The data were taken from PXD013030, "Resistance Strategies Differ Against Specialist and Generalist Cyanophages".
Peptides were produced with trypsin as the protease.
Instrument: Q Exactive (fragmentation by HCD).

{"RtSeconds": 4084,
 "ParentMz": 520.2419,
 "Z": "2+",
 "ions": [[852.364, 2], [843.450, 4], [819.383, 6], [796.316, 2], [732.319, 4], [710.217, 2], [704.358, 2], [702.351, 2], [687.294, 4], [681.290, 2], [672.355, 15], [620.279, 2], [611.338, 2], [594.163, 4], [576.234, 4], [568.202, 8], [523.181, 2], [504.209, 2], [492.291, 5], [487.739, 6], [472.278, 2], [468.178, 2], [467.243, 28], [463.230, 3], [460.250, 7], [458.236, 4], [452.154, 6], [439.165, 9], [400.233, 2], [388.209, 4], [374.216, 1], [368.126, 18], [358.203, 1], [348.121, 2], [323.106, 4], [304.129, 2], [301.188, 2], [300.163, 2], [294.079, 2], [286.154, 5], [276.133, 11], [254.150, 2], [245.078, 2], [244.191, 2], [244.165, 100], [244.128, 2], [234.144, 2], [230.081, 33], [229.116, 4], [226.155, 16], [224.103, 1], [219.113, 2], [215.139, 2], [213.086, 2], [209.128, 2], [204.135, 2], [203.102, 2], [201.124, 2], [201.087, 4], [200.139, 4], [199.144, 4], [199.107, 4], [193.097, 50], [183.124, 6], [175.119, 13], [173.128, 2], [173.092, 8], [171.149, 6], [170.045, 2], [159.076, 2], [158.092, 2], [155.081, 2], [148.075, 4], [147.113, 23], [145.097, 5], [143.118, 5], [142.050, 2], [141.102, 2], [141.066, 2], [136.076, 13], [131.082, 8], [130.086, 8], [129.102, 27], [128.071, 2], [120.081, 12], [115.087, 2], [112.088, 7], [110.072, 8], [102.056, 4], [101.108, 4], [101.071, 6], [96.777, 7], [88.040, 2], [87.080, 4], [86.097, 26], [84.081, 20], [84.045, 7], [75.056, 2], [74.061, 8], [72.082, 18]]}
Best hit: (cam)-YM(ox)AEIDPK, 90%
Molecular formula: C45H70N10O16S | Monoisotopic mass: 1038.4692 Da | Precursor error: +0.0 ppm | Matched intensity: 52% | Bonds covered: 7 of 7 | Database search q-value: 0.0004
Ion assignments:
- immonium E-H2O, 84.045
- immonium K-NH3, 84.081
- immonium L/I, 86.097
- immonium D, 88.040
- immonium K, 101.108
- immonium E, 102.056
- y1-H2O, 129.102
- y1-NH3, 130.086
- immonium Y, 136.076
- y1, 147.113
- a1, 193.097
- y2-H2O, 226.155
- y2, 244.165
- b2-CH4SO, 304.129
- int. M(ox)AE, 348.121
- b2, 368.126
- b3, 439.165
- y4, 472.278
- b4-CH4SO, 504.209
- b4, 568.202
- y6, 672.355
- b5, 681.290
- b6-CH4SO, 732.319
- b6, 796.316
- y7, 819.383